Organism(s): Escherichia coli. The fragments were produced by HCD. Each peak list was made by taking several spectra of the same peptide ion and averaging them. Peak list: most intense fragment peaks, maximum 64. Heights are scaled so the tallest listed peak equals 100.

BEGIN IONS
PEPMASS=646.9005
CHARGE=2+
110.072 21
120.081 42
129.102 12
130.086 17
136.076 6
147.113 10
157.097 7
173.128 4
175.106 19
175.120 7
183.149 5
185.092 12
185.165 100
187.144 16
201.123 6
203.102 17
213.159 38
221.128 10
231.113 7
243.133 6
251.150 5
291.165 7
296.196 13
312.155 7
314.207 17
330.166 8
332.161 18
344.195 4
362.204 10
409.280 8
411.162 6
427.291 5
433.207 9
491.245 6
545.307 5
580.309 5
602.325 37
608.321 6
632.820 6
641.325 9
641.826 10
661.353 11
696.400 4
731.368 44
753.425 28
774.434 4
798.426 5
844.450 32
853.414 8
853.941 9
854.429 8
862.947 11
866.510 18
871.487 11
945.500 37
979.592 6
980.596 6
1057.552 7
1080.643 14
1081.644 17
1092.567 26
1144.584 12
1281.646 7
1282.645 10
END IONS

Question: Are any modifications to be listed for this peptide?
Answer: No modification to report.

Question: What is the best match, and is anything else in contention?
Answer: VITLIGGEHLLK
Confidence: 99%
Could also be: none found

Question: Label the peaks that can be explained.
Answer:
y1: 147.113
y6: 696.400
y7: 753.425
y8: 866.510
y9: 979.592
y10: 1080.643
b2: 213.159
b3: 314.207
b4: 427.291
y1-H2O: 129.102
y1-NH3: 130.086
b3-H2O: 296.196
b4-H2O: 409.280
a2: 185.165
Imm-H: 110.072
y9 M+1: 980.596
y10 M+1: 1081.644

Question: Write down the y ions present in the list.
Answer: y1, y6, y7, y8, y9 and y10.

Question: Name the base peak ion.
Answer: m/z: 185.165 | Ion: a2 | Description: the first 2 residues (VI), charge 1+, minus CO